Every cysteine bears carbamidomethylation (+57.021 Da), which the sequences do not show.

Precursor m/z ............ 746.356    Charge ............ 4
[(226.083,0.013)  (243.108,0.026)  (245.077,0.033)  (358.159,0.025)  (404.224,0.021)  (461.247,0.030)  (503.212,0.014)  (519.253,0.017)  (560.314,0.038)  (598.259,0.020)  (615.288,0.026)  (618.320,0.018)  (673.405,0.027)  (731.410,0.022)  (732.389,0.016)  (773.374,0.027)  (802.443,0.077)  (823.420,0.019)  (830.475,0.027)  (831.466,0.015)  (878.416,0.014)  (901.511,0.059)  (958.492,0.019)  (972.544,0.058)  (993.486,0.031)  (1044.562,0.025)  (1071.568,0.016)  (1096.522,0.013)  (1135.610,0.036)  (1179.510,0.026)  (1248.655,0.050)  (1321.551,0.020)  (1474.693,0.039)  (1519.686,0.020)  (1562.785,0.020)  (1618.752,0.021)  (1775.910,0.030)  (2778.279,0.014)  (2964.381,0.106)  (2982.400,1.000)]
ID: GFGGVQVSPPNENVVVHNPSRPWWER + a calcium ion in place of two protons (+37.947 Da) (site open) - possible, 40%; or other - possible, 60%
Precursor neutral mass: 2981.395 Da
Identified fragments:
- 773.37: y5
- 1562.79: y12
- 1775.91: y14
- 1321.55: b13
- 1519.69: b15
- 1618.75: b16
- 878.42: b17^2
- 2982.40: precursor

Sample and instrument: Taxon: Mus musculus. Sample details: strain: NOD; material: pancreatic islets. Protease: trypsin. Run on timsTOF. Fragment peaks have been charge-reduced to 1+ wherever their charge could be determined.